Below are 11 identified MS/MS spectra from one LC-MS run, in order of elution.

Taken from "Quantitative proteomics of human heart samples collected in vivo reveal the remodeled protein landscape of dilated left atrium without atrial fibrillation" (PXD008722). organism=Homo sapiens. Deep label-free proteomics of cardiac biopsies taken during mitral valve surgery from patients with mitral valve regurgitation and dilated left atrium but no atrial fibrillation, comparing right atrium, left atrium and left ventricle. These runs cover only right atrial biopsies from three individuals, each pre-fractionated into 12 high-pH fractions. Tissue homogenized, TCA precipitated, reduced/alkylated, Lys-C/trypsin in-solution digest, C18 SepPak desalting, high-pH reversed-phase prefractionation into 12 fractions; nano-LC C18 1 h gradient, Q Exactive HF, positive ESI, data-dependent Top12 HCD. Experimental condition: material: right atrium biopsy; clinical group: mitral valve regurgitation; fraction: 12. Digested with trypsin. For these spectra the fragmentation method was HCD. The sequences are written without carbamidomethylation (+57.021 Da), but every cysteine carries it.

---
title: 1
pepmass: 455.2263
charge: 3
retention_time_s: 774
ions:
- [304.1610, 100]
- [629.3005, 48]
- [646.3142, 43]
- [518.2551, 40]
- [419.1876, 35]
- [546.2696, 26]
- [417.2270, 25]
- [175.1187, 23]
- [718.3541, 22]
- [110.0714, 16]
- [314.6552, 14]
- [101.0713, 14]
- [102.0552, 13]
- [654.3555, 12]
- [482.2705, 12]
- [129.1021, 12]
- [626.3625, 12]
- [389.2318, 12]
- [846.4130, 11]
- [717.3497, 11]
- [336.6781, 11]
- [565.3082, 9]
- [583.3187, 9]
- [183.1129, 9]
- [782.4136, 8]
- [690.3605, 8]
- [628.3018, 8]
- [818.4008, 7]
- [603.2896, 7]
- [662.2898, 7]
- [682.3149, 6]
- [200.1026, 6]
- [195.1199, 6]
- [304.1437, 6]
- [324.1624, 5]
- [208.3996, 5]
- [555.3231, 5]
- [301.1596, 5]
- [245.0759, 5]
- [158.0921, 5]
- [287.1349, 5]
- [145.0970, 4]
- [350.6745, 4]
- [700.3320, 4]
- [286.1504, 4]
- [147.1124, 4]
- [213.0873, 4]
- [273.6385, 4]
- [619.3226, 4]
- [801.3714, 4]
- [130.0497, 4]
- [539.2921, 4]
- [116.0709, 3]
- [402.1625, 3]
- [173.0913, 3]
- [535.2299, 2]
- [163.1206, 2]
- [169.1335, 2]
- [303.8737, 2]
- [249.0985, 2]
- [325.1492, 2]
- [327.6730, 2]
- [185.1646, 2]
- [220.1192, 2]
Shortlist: {"RM[Oxidation]IETAQVDER": "99%"}
Backbone bonds with an ion: 9 of 10; Source protein: Ras-related protein Rab-21 (RAB21, Q9UL25); Stretches of unproven order: R1-M2
Fragment matches: 304.1610 y2+, 629.3005 b5-H2O+, 646.3142 y5+, 518.2551 y4+, 419.1876 y3+, 546.2696 b4+, 417.2270 b3+, 175.1187 y1+, 718.3541 b6+, 314.6552 y5-H2O++, 101.0713 imm(Q), 102.0552 imm(E), 654.3555 b6-CH4SO+, 482.2705 b4-CH4SO+, 389.2318 a3+, 846.4130 b7+, 717.3497 y6+, 583.3187 b5-CH4SO+, 782.4136 b7-CH4SO+, 690.3605 a6+, 628.3018 y5-H2O+, 818.4008 y7+, 200.1026 AQ internal, 304.1437 b2+, 324.1624 b5++, 245.0759 DE internal, 158.0921 y1-NH3+, 287.1349 y2-NH3+, 145.0970 TA-CO internal, 350.6745 b6-H2O++, 286.1504 y2-H2O+, 273.6385 b4++, 801.3714 y7-NH3+, 402.1625 y3-NH3+, 173.0913 TA internal

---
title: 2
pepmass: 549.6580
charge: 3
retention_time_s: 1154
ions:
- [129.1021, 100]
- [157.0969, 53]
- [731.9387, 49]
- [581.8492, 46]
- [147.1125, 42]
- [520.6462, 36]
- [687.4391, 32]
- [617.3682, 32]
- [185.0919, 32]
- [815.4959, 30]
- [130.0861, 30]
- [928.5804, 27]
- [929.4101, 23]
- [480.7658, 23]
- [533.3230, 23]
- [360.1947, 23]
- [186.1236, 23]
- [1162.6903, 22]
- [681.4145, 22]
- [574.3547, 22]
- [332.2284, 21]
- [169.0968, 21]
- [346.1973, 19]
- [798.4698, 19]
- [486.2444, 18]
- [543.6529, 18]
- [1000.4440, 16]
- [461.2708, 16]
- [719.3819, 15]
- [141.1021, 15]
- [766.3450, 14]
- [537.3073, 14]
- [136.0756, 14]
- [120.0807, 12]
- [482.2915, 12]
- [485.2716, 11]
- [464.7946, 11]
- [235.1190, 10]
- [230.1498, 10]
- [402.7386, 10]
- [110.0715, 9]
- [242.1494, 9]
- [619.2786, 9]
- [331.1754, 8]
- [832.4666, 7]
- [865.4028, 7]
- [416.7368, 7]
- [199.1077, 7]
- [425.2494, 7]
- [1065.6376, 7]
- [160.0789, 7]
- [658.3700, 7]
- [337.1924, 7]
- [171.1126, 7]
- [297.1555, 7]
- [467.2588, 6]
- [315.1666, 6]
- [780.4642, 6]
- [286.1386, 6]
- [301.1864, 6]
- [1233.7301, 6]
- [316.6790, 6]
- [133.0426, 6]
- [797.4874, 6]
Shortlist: {"SPTKAPHLQLIEGKK": "99%"}
Backbone bonds with an ion: 13 of 14; Source protein: Band 4.1-like protein 2 (EPB41L2, O43491); Stretches of unproven order: G13-K14
Fragment matches: 129.1021 y1-H2O+, 157.0969 a2+, 731.9387 y13++, 581.8492 y10++, 147.1125 y1+, 520.6462 y14+++, 687.4391 y6+, 617.3682 y11++, 185.0919 b2+, 815.4959 y7+, 130.0861 y1-NH3+, 928.5804 y8+, 480.7658 b9++, 533.3230 y9++, 360.1947 b7++, 186.1236 GK internal, 1162.6903 y10+, 681.4145 y12++, 574.3547 y5+, 332.2284 y3+, 169.0968 AP internal, 798.4698 y7-NH3+, 543.6529 precursor-H2O+++, 461.2708 y4+, 719.3819 b7+, 141.1021 AP-CO internal, 537.3073 b10++, 485.2716 b5+, 464.7946 y8++, 235.1190 PH internal, 230.1498 TK internal, 110.0715 imm(H), 242.1494 LQ internal, 832.4666 b8+, 416.7368 b8++, 199.1077 b4-NH3++, 1065.6376 y9+, 658.3700 b12++, 297.1555 EGK-H2O internal, 467.2588 b5-H2O+, 315.1666 EGK internal, 780.4642 y14++, 286.1386 b3+, 301.1864 TKA internal, 1233.7301 y11+, 797.4874 y7-H2O+

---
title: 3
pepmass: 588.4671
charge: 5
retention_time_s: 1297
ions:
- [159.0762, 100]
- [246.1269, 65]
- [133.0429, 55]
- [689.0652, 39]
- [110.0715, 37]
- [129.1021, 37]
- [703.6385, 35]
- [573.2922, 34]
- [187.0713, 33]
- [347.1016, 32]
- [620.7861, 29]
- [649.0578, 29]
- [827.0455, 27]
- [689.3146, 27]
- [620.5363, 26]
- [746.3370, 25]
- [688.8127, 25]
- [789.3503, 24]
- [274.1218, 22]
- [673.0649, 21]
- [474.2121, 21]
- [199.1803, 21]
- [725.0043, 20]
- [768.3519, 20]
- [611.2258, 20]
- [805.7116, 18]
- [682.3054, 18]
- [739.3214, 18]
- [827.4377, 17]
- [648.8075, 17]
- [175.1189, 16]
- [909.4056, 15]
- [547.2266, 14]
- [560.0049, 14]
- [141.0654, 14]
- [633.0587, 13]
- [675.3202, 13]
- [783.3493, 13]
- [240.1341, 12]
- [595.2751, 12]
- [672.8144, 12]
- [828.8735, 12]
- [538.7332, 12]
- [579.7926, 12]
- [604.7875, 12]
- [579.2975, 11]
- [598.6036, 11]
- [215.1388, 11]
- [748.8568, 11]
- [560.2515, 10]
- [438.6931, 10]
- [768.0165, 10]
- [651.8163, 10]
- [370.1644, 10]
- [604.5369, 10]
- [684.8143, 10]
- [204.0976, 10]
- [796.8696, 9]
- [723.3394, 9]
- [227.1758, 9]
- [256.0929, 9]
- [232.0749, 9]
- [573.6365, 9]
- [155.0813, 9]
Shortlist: {"DACIIEKGEEHCGHLIEAHKECM[Oxidation]R": "99%"}
Backbone bonds with an ion: 17 of 23; Source protein: Cytochrome c oxidase copper chaperone (COX17, Q14061); Stretches of unproven order: D1-A2, G8-E10, G13-H14, E21-M23
Fragment matches: 159.0762 a2+, 133.0429 imm(C(cam)), 110.0715 imm(H), 703.6385 y17+++, 187.0713 b2+, 347.1016 b3+, 827.0455 y20+++, 746.3370 y18+++, 789.3503 y19+++, 474.2121 y7++, 611.2258 y4+, 739.3214 y5+, 175.1189 y1+, 547.2266 y4-CH4SO+, 675.3202 y5-CH4SO+, 595.2751 y9++, 828.8735 y13++, 538.7332 y8++, 598.6036 y14+++, 748.8568 y12++, 438.6931 y6++, 651.8163 y10++, 370.1644 y5++, 796.8696 y13-CH4SO++

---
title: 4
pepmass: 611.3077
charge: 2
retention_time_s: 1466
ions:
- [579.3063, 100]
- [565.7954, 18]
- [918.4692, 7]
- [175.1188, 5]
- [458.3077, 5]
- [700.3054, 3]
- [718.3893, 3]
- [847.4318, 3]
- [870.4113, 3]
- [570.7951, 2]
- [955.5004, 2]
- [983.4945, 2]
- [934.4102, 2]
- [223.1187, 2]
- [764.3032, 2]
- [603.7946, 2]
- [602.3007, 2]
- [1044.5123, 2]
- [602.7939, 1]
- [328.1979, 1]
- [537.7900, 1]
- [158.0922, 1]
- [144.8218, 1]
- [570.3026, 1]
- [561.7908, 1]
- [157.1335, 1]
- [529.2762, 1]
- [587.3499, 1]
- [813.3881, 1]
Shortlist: {"M[Oxidation]RAEMELGLR": "99%"}
Backbone bonds with an ion: 8 of 9; Source protein: Hexokinase-1 (HK1, P19367); Stretches of unproven order: L7-G8
Fragment matches: 579.3063 precursor-CH4SO++, 918.4692 y8+, 175.1188 y1+, 458.3077 y4+, 700.3054 b6-CH4SO+, 718.3893 y6+, 847.4318 y7+, 870.4113 b8-CH4SO+, 983.4945 b9-CH4SO+, 934.4102 b8+, 764.3032 b6+, 602.3007 precursor-H2O++, 602.7939 precursor-NH3++, 328.1979 y3-NH3+, 537.7900 y9++, 158.0922 y1-NH3+, 529.2762 y9-NH3++, 587.3499 y5+, 813.3881 b7-CH4SO+

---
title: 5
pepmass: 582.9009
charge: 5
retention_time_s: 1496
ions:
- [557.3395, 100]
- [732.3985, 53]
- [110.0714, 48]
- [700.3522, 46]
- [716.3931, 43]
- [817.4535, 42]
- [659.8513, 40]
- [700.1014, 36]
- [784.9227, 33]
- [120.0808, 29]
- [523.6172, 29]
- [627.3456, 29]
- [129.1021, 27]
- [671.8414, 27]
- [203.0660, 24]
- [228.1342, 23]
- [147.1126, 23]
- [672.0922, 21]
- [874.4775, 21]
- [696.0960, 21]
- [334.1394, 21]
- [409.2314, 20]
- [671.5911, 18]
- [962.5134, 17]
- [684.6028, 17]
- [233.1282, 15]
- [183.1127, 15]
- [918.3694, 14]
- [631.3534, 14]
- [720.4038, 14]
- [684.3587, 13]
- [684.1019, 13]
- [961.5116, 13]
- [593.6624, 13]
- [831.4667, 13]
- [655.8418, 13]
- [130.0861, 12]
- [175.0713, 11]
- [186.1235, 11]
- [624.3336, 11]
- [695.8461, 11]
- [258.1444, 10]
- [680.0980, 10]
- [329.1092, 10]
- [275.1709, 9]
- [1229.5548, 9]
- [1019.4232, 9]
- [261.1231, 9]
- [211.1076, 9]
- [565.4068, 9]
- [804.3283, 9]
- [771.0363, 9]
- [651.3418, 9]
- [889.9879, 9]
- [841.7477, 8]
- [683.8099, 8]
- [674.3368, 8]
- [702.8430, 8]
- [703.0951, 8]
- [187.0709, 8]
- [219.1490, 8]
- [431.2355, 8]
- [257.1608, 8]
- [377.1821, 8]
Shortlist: {"INVM[Oxidation]NRGDDTPLHLAASHGHRDIVQK": "90%"}
Backbone bonds with an ion: 10 of 25; Source protein: Scaffold protein ILK (ILK, Q13418); Stretches of unproven order: I1-N2, V3-D9, A16-V24
Fragment matches: 110.0714 imm(H), 716.3931 y13++, 659.8513 y12++, 784.9227 y14++, 523.6172 y14+++, 627.3456 y17+++, 129.1021 y1-H2O+, 228.1342 b2+, 147.1126 y1+, 593.6624 y16+++, 130.0861 y1-NH3+, 624.3336 y11++, 258.1444 y2-NH3+, 275.1709 y2+, 1229.5548 b11+, 211.1076 b2-NH3+, 651.3418 y12-NH3++, 889.9879 y16++, 257.1608 y2-H2O+
Further peaks fit a co-eluting peptide: SDSGPYPLTAR (2+), giving 203.0660 b2+, 557.3395 y5+, 720.4038 y6+, 817.4535 y7+, 874.4775 y8+, 961.5116 y9+

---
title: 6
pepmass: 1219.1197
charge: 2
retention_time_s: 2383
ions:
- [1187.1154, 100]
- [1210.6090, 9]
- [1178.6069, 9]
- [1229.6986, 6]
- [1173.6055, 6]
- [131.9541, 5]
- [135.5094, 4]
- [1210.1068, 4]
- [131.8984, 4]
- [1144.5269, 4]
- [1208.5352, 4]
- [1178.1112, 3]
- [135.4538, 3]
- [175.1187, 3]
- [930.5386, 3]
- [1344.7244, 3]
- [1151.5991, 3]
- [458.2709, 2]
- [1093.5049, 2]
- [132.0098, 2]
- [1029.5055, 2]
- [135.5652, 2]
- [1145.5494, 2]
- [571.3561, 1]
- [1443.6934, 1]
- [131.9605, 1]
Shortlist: {"M[Oxidation]NLGVGAYRDDNGKPYVLPSVR": "90%"}
Backbone bonds with an ion: 6 of 21; Source protein: Aspartate aminotransferase, mitochondrial (GOT2, P00505); Stretches of unproven order: M1-D10, N12-K14, P15-V17, P19-V21
Fragment matches: 1187.1154 precursor-CH4SO++, 1210.6090 precursor-NH3++, 1229.6986 y11+, 1210.1068 precursor-H2O++, 1208.5352 b11+, 175.1187 y1+, 930.5386 y8+, 1344.7244 y12+, 458.2709 y4+, 1093.5049 b10+, 1029.5055 b10-CH4SO+, 571.3561 y5+, 1443.6934 b14-CH4SO+

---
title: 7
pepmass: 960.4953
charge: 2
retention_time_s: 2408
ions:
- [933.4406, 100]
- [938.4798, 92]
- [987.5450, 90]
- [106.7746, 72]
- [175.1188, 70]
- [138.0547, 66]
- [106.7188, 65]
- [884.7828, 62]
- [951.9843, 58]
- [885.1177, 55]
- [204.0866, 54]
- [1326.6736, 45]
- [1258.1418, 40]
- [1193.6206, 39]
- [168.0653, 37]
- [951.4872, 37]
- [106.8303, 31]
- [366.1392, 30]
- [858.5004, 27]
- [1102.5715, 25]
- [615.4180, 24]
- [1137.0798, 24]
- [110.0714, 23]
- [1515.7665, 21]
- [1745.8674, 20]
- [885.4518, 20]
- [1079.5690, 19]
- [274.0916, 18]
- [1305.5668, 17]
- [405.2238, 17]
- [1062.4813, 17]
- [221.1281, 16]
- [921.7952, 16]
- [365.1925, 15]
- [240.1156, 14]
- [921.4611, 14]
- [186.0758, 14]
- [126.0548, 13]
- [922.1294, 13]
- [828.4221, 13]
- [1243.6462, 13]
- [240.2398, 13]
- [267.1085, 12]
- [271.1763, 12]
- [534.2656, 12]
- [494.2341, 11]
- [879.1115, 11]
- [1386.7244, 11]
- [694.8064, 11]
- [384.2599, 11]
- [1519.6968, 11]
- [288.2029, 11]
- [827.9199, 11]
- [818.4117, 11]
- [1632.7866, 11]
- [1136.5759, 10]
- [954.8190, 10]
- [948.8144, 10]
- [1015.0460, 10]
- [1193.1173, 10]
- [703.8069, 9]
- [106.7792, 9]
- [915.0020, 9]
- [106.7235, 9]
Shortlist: {"TFREQGVDENETLLLR": "99%"}
Backbone bonds with an ion: 10 of 15; Source protein: Talin-2 (TLN2, Q9Y4G6); Stretches of unproven order: T1-R3, Q5-V7, N10-E11
Fragment matches: 933.4406 b8+, 987.5450 y8+, 175.1188 y1+, 951.9843 precursor-NH3++, 951.4872 precursor-H2O++, 858.5004 y7+, 1102.5715 y9+, 615.4180 y5+, 1515.7665 y13+, 1745.8674 b15+, 1305.5668 b11+, 405.2238 b3+, 1062.4813 b9+, 221.1281 a2+, 828.4221 y14-NH3++ iso1, 271.1763 y2-NH3+, 534.2656 b4+, 1386.7244 y12+, 694.8064 b12-H2O++, 384.2599 y3-NH3+, 1519.6968 b13+, 288.2029 y2+, 827.9199 y14-NH3++, 818.4117 b7+, 1632.7866 b14+, 703.8069 b12++

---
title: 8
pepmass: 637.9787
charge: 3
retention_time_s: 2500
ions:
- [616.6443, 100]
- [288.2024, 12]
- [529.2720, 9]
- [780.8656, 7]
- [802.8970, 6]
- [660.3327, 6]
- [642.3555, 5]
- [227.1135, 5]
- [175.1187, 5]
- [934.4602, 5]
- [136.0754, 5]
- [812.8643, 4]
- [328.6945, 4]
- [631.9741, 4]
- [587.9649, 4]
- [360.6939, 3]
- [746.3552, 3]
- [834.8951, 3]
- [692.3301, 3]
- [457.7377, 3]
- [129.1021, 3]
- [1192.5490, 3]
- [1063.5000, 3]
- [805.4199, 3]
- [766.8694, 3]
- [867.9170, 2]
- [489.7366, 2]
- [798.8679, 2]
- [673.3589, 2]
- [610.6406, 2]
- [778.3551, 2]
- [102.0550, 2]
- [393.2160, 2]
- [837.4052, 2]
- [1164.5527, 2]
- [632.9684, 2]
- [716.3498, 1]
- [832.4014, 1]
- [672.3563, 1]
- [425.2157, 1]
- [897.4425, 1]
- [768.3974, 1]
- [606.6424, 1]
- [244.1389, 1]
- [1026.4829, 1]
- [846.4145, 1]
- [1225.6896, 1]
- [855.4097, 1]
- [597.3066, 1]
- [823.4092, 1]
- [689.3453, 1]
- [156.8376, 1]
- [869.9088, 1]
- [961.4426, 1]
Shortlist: {"SRLGDLYEEEM[Oxidation]RELR": "99%"}
Backbone bonds with an ion: 10 of 14; Source protein: Vimentin (VIM, P08670); Stretches of unproven order: S1-R2, G4-D5, M11-E13
Fragment matches: 616.6443 precursor-CH4SO+++, 288.2024 y2+, 529.2720 b5+, 802.8970 y13-CH4SO++, 660.3327 y10-CH4SO++, 642.3555 b6+, 227.1135 b2-NH3+, 175.1187 y1+, 934.4602 b8+, 136.0754 imm(Y), 812.8643 b13++, 328.6945 y5-CH4SO++, 631.9741 precursor-H2O+++, 360.6939 y5++, 746.3552 y12-CH4SO++, 834.8951 y13++, 692.3301 y10++, 457.7377 y7-CH4SO++, 1192.5490 b10+, 1063.5000 b9+, 805.4199 b7+, 489.7366 y7++, 778.3551 y12++, 102.0550 imm(E), 393.2160 y6-CH4SO++, 1164.5527 a10+, 832.4014 y6-NH3+, 425.2157 y6++, 244.1389 b2+, 961.4426 y7-NH3+

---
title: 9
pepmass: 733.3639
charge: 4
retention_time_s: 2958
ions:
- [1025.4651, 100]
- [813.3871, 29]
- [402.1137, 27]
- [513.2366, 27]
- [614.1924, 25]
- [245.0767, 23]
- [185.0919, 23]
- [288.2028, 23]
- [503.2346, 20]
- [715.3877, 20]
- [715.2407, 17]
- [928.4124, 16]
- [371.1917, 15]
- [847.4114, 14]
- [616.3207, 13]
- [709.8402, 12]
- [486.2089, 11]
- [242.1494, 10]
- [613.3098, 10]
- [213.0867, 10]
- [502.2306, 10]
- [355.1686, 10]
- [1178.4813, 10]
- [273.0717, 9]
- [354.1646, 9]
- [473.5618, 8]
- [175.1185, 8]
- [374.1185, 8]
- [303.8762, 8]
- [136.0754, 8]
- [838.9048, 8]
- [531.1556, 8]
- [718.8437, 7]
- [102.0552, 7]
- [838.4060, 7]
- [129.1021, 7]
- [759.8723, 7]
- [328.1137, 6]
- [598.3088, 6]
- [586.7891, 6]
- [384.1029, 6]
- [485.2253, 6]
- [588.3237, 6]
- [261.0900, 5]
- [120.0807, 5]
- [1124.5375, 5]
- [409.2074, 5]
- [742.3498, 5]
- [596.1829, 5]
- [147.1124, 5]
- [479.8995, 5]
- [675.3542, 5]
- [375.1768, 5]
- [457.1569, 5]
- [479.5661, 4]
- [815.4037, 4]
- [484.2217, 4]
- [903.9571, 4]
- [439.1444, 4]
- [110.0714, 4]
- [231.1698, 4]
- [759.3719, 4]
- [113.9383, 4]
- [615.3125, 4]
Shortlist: {"HNKTQITTTM[Oxidation]YTVTGLVPDAEYQFR": "90%"}
Backbone bonds with an ion: 10 of 24; Source protein: Titin (TTN, Q8WZ42); Stretches of unproven order: H1-M10, Y11-T12, V13-G15, Y22-F24
Fragment matches: 1025.4651 y8+, 813.3871 y6+, 513.2366 y8++, 185.0919 PD-CO internal, 928.4124 y7+, 847.4114 b15++, 709.8402 b12-H2O++, 242.1494 QI internal, 613.3098 y4+, 213.0867 PD internal, 175.1185 y1+, 136.0754 imm(Y), 838.9048 b15-NH3++, 718.8437 b12++, 102.0552 imm(E), 838.4060 b15-H2O++, 759.8723 b13-H2O++ iso1, 586.7891 b10++, 120.0807 imm(F), 1124.5375 y9+, 742.3498 y5+, 479.8995 b12+++ iso1, 479.5661 b12+++, 903.9571 b16++, 110.0714 imm(H), 759.3719 b13-H2O++

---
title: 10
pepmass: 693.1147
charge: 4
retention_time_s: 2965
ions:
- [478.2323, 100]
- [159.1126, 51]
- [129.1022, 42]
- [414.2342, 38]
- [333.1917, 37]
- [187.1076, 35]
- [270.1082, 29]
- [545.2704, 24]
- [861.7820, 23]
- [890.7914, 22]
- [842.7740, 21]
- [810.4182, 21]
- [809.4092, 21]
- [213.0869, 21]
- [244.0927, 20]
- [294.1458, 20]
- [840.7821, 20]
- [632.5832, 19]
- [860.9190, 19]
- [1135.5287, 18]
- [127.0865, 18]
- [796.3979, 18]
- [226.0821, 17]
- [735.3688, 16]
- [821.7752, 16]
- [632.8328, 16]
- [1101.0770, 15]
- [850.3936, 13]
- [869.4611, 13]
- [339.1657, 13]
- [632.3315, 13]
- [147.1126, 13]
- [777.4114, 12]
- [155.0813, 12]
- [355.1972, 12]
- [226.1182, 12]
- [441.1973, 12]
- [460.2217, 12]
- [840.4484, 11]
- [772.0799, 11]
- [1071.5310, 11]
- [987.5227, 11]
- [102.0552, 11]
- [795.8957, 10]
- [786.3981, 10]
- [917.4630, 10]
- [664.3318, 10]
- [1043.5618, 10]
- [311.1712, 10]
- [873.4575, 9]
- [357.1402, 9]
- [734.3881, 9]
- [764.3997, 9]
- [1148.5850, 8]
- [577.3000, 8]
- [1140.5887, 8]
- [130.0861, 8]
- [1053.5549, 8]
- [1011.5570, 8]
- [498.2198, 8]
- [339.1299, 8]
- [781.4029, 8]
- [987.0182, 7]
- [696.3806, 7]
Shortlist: {"VSGPDLDLNLKGPSLKGDLDASVPSM[Oxidation]K": "99%"}
Backbone bonds with an ion: 18 of 26; Source protein: Neuroblast differentiation-associated protein AHNAK (AHNAK, Q09666); Stretches of unproven order: N9-L10, G12-K16, G17-L19, P24-S25
Fragment matches: 478.2323 y4+, 159.1126 a2+, 129.1022 y1-H2O+, 414.2342 y4-CH4SO+, 187.1076 b2+, 270.1082 GPD internal, 861.7820 y25+++, 890.7914 y26+++, 842.7740 y24+++, 810.4182 y23+++, 809.4092 y16++, 213.0869 PD internal, 294.1458 y2+, 632.5832 y24++++ iso1, 1135.5287 y11+, 127.0865 GP-CO internal, 735.3688 y7+, 632.8328 y24++++ iso2, 1101.0770 y21++, 850.3936 y8+, 632.3315 y24++++, 147.1126 y1+, 777.4114 y16-CH4SO++, 155.0813 GP internal, 355.1972 GPSL internal, 226.1182 b3-H2O+, 441.1973 PDLD internal, 460.2217 y4-H2O+, 772.0799 y22+++, 1071.5310 y11-CH4SO+, 987.5227 y19++ iso1, 786.3981 y8-CH4SO+, 664.3318 y6+, 1043.5618 y20++, 873.4575 y17++, 357.1402 SGPD internal, 734.3881 y21+++, 577.3000 y5+, 130.0861 y1-NH3+, 1053.5549 b21++, 1011.5570 y20-CH4SO++, 987.0182 y19++

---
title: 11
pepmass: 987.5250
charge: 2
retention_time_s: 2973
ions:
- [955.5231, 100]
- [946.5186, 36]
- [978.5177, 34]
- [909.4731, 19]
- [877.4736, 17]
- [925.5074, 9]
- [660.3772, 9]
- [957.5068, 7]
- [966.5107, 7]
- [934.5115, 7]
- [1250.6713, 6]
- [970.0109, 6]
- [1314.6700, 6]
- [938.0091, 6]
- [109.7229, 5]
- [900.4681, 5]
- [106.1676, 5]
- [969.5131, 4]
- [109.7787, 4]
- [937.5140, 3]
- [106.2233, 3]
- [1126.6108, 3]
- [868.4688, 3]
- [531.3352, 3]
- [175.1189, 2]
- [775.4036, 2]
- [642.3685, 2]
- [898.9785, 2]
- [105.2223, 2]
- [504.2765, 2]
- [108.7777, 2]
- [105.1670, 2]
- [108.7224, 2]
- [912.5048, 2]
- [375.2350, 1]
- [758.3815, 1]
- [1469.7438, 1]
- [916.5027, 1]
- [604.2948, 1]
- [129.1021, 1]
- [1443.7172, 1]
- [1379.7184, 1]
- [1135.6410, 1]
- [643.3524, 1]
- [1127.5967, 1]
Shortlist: {"AGLLGLLEEM[Oxidation]RDERLSR": "90%"}
Backbone bonds with an ion: 6 of 16; Stretches of unproven order: A1-E8, E9-R11, L15-S16
Fragment matches: 955.5231 precursor-CH4SO++, 978.5177 precursor-H2O++, 660.3772 y5+, 1250.6713 b12-CH4SO+, 1314.6700 b12+, 900.4681 b16++, 531.3352 y4+, 175.1189 y1+, 775.4036 y6+, 642.3685 y5-H2O+, 375.2350 y3+, 758.3815 y6-NH3+, 604.2948 y9++, 1443.7172 b13+, 1379.7184 b13-CH4SO+, 1135.6410 b11-CH4SO+, 643.3524 y5-NH3+